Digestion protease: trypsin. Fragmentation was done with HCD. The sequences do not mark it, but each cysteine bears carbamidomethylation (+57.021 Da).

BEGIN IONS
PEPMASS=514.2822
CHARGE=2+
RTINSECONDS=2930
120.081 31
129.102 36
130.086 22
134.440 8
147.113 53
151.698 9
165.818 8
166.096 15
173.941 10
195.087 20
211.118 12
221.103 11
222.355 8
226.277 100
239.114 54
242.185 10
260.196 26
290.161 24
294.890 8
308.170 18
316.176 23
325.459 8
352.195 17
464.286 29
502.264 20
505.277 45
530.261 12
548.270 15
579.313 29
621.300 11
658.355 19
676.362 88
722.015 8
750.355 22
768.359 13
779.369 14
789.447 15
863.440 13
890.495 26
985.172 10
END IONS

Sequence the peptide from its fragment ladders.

The precursor m/z of 514.2822 at charge 2+ translates to a neutral mass of 1026.550 Da.

For the y series, read from the C-terminus and start from water plus a proton (19.018):
y1 147.113: +128.095 = K
y2 260.196: +113.083 = L/I
y4 464.286: +204.090 = a mass that would fit F + G
y5 579.313: +115.027 = possibly D
y6 676.362: +97.049 = P
y7 789.447: +113.085 = L/I
y8 890.495: +101.048 = T
Whole peptide (MH+) minus the last y ion: 137.06 = H

For the b series, read from the N-terminus and start from a proton (1.007):
b2 239.114: +238.107 = a mass that would fit H + T
b3 352.195: +113.081 = L/I
b ion 621.300: +269.105 = residues left unassigned
b ion 768.359: +147.059 = F
Remaining mass between the last b ion and MH+ - H2O: 241.19 = a mass that would fit K + L/I

The complement of y 464.286 lies 57.02 from b 621.300: G

These singly charged ions give only part of the sequence: HTLP<gap 115.027>GFLK. Each L may be isoleucine.

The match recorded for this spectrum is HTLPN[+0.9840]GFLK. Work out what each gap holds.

Gap 115.027 -> N[+0.9840] (115.027)
The whole peptide comes to 1026.550 Da, against 1026.550 measured.

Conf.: 0.99
Labelled peaks: Imm-F 120.08; y1-H2O 129.10; y1-NH3 130.09; y1 147.11; a2 211.12; b2-H2O 221.10; b2 239.11; y2-H2O 242.19; y2 260.20; y5++ 290.16; b3 352.20; y4 464.29; p-H2O++ 505.28; int. PN[+0.9840]GFL 530.26; y5 579.31; b6 621.30; y6 676.36; b7-H2O 750.36; b7 768.36; y7 789.45; b8-H2O 863.44; y8 890.50